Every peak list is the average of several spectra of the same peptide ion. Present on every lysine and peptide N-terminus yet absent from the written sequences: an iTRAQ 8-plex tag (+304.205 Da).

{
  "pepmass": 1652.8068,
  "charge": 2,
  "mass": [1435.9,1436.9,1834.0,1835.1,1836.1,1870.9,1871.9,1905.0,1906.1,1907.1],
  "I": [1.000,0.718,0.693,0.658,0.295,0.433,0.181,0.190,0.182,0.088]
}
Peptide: WNYDGSSTGQAPGEDSEVILYPQAIFR, 0.60
Fragment matches: 1435.9 (y12+) | 1436.9 (y12+ M+1) | 1834.0 (y16+) | 1835.1 (y16+ M+1) | 1905.0 (y17+) | 1906.1 (y17+ M+1)

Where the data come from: Derived from Arabidopsis thaliana. The technique used to fragment the peptides was CID. Low-resolution MS/MS; allow 0.5 m/z on fragment masses.